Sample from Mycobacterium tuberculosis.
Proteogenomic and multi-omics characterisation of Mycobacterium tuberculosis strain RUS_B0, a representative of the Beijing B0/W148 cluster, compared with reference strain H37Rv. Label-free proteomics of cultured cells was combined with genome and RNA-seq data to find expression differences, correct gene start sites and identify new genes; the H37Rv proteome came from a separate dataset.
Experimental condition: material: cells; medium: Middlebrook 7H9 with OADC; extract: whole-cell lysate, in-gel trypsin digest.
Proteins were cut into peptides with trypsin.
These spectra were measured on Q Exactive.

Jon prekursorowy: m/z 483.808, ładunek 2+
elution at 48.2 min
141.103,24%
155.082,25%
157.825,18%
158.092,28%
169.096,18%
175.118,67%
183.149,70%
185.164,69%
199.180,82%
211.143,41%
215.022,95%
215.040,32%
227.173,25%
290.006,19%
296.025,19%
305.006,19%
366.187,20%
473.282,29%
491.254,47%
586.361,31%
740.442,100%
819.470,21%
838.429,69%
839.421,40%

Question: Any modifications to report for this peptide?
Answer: No modifications to list.

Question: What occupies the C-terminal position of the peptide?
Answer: Arginine, R.

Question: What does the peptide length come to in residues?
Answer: The peptide is 9 residues long.

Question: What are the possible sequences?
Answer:
* LLGPLLQGR - 99%

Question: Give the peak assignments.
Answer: [(740.442, "y7"), (199.180, "a2"), (175.118, "y1"), (586.361, "y5"), (473.282, "y4"), (158.092, "y1-NH3"), (227.173, "b2")]

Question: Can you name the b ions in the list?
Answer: b2.